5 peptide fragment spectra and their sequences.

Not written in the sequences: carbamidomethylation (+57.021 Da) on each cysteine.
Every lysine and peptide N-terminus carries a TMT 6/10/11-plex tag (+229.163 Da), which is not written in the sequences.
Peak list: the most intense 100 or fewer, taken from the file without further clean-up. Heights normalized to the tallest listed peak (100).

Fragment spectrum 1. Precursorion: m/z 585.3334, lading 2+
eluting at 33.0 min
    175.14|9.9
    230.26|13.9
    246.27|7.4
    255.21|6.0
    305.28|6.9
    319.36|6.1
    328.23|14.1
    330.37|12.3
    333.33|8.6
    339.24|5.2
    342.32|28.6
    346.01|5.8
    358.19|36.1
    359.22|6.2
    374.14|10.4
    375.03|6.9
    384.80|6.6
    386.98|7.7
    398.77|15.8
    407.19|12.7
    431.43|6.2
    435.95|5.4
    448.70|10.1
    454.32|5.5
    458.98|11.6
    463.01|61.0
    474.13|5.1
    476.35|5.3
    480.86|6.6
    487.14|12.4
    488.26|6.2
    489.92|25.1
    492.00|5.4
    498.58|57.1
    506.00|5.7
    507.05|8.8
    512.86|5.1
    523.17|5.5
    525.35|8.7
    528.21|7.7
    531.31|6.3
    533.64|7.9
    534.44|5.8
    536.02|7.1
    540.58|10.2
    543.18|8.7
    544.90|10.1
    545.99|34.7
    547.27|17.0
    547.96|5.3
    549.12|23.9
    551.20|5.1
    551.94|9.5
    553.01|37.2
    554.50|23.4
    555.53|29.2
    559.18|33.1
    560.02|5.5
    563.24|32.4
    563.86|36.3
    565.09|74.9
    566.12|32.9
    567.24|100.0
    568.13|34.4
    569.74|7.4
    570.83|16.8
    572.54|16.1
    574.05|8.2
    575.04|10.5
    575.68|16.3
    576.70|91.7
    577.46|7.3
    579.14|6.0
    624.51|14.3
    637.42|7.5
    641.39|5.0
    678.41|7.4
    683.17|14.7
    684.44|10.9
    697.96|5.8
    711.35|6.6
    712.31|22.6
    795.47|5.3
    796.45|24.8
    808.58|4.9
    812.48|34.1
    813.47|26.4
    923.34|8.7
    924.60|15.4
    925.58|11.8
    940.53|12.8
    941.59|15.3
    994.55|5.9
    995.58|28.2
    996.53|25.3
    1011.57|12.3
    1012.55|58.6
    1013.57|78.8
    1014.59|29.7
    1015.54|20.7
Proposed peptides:
1) QTSHLQAR (0.99)
Fragment assignments:
175.14	y1
246.27	y2
358.19	b1
359.22	b1 13C
374.14	y3
463.01	b6^2
528.21	b3-H2O
576.70	parent-H2O^2
711.35	y6
795.47	y7-NH3
796.45	b5
812.48	y7
924.60	b6
995.58	b7

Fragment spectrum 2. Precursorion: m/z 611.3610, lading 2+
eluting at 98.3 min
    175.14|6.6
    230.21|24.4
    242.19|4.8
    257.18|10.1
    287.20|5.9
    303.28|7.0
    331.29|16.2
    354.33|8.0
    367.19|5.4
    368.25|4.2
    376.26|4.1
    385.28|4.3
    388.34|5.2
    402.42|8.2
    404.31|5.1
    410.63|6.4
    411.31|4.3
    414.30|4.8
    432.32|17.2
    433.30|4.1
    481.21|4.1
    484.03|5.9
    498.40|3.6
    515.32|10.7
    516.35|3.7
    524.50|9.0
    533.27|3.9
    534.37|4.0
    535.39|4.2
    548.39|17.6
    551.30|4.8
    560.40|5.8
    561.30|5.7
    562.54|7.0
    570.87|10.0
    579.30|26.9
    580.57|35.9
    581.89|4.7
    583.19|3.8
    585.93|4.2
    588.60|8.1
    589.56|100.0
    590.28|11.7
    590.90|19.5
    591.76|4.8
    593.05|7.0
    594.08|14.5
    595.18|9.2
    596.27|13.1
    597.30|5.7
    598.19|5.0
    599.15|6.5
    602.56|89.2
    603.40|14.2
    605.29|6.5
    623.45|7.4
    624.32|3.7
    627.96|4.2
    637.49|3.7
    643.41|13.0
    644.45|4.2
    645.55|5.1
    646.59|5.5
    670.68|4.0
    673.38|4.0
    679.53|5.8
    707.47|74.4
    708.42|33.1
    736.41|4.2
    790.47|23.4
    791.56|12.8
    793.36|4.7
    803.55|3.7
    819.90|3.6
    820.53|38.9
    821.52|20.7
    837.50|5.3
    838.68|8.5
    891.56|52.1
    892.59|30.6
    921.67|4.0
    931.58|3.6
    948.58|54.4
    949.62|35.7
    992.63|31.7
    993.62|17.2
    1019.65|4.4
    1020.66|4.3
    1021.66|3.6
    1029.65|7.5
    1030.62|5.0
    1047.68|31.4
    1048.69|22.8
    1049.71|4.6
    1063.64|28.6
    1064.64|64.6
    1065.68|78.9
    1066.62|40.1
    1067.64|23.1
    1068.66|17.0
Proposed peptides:
1) TTFQLQVR (0.99)
Fragment assignments:
175.14	y1
257.18	y2-NH3
303.28	a1
331.29	b1
385.28	y3-NH3
402.42	y3
404.31	a2
414.30	b2-H2O
432.32	b2
433.30	b2 13C
498.40	y4-NH3
515.32	y4
516.35	y4 13C
551.30	a3
579.30	b3
602.56	parent-H2O^2
643.41	y5
644.45	y5 13C
707.47	b4
708.42	b4 13C
790.47	y6
791.56	y6 13C
803.55	b5-NH3
820.53	b5
821.52	b5 13C
891.56	y7
892.59	y7 13C
931.58	b6-NH3
948.58	b6
949.62	b6 13C
1019.65	a7
1029.65	b7-H2O
1047.68	b7
1048.69	b7 13C

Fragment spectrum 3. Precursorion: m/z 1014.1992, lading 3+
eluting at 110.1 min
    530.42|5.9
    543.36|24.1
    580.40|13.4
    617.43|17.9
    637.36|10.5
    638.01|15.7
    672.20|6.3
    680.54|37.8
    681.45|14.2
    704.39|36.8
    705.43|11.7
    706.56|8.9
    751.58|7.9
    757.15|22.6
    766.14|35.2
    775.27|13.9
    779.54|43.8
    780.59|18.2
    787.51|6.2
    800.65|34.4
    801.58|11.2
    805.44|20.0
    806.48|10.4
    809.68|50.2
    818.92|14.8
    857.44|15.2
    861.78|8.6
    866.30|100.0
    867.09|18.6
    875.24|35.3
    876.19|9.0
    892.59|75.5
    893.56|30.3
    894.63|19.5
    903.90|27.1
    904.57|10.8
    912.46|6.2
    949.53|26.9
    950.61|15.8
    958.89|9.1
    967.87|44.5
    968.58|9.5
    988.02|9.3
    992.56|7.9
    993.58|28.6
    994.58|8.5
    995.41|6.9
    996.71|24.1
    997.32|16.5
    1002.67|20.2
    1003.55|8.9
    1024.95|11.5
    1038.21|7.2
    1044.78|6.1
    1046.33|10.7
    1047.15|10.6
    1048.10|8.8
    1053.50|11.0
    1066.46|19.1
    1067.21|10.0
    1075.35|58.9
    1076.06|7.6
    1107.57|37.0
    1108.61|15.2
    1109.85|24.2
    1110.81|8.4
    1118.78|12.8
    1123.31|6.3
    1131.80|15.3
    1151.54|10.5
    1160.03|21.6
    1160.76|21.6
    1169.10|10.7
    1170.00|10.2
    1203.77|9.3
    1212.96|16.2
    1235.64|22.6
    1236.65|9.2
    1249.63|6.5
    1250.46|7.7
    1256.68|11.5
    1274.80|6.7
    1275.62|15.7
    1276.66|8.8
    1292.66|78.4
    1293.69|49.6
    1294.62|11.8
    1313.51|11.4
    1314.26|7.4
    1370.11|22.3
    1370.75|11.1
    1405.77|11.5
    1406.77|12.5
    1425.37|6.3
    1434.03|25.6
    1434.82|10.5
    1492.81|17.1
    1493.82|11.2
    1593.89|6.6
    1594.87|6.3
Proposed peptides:
1) VVDHVLGPLNSSTSLGQNTSTSSNLQR (0.99)
Fragment assignments:
530.42	y4
543.36	b3
580.40	b9^2
617.43	y5
680.54	b4
681.45	b4 13C
704.39	y6
705.43	y6 13C
751.58	a5
766.14	b13-H2O^2
775.27	b13^2
779.54	b5
780.59	b5 13C
787.51	y7-H2O
805.44	y7
806.48	y7 13C
809.68	b14-H2O^2
875.24	b15^2
892.59	b6
893.56	b6 13C
949.53	b7
950.61	b7 13C
967.87	b17^2
993.58	y9
994.58	y9 13C
1075.35	b19^2 or y21^2
1107.57	y10
1108.61	y10 13C
1118.78	b20^2
1131.80	y22^2
1169.10	b21^2
1203.77	b22-H2O^2
1212.96	b22^2
1235.64	y11
1236.65	y11 13C
1249.63	y24^2
1275.62	y12-NH3
1276.66	y12-NH3 13C
1292.66	y12
1293.69	y12 13C
1313.51	b24^2
1405.77	y13
1406.77	y13 13C
1434.03	b26^2
1492.81	y14
1493.82	y14 13C
1593.89	y15
1594.87	y15 13C

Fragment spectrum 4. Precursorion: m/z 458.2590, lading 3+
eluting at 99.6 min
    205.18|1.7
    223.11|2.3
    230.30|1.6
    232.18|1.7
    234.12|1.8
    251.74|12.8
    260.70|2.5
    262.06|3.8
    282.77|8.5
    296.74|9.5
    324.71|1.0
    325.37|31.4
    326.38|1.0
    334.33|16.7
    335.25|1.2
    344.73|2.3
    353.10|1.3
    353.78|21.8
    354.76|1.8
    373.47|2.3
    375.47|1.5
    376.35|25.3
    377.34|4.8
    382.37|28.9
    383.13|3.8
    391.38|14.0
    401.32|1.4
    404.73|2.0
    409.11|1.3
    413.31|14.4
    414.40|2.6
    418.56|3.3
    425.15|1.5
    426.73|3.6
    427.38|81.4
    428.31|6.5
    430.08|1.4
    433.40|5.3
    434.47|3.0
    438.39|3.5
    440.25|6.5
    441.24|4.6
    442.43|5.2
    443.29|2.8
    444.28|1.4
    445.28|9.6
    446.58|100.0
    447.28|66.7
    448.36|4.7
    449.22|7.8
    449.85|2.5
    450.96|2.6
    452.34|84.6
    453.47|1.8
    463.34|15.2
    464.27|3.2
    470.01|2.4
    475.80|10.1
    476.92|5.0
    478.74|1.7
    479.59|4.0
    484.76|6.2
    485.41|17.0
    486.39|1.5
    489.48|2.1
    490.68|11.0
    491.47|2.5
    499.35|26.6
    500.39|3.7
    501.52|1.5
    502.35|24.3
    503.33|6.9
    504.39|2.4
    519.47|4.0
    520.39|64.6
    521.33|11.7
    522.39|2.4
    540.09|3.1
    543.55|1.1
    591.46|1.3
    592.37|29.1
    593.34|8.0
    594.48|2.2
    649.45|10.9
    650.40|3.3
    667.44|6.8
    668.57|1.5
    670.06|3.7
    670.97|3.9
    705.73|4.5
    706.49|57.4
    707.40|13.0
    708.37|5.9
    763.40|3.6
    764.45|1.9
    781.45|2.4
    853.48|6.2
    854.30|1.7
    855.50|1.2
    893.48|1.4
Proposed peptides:
1) NTFNFGSK (0.99)
Fragment assignments:
296.74	b3^2
325.37	y4-H2O^2
334.33	y4^2
353.78	b4^2
376.35	y1
377.34	y1 13C
382.37	y5-H2O^2
391.38	y5^2
427.38	b5^2
445.28	b2
452.34	parent-H2O^3
463.34	y2
464.27	y2 13C
499.35	b7^2
502.35	y3-H2O
520.39	y3
521.33	y3 13C
592.37	b3
593.34	b3 13C
649.45	y4-H2O
667.44	y4
668.57	y4 13C
706.49	b4
707.40	b4 13C
781.45	y5
853.48	b5
854.30	b5 13C

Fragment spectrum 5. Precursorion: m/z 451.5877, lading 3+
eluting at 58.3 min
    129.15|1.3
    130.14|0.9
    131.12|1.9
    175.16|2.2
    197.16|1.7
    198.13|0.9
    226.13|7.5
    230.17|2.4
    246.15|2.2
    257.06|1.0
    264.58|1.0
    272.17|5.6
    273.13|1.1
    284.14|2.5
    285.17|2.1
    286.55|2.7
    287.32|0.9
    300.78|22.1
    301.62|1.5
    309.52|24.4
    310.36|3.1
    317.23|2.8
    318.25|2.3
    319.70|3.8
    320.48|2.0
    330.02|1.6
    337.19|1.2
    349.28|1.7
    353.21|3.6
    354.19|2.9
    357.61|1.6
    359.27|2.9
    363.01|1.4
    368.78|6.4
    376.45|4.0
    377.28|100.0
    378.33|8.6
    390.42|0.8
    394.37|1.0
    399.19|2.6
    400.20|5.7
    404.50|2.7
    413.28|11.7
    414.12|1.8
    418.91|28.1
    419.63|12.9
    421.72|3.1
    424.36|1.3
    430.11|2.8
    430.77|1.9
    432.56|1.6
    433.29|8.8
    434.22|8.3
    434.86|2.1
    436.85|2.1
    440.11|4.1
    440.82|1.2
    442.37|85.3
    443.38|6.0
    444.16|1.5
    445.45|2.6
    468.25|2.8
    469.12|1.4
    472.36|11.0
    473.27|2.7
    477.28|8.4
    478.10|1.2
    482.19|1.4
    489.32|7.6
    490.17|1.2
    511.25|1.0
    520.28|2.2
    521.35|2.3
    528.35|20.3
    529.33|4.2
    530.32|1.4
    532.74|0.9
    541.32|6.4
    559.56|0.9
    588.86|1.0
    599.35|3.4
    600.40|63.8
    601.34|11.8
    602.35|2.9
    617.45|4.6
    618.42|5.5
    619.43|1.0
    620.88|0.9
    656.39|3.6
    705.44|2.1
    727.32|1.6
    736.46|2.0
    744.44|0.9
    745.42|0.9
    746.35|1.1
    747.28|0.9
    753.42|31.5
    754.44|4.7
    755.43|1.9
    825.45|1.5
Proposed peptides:
1) ELQPQQQPR (0.99)
Fragment assignments:
175.16	y1
272.17	y2
300.78	b3^2
359.27	b1
377.28	y6^2
400.20	y3
413.28	b5^2
472.36	b2
473.27	b2 13C
477.28	b6^2
528.35	y4
529.33	y4 13C
541.32	b7^2
600.40	b3
601.34	b3 13C
656.39	y5
753.42	y6
754.44	y6 13C

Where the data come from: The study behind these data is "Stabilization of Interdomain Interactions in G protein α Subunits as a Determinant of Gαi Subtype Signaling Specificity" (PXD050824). Taxonomy: Homo sapiens. On-bead tryptic digestion of proximity-labeled proteins, TMT 11-plex labeling, high-pH reversed-phase fractionation into eight fractions; nanoLC C18 50 cm, Orbitrap Fusion with multinotch SPS-MS3 quantitation. Digestion was done with trypsin. MS/MS on Orbitrap Fusion, fragmentation by CID. Fragments were measured at unit resolution, so match them within 0.5 m/z.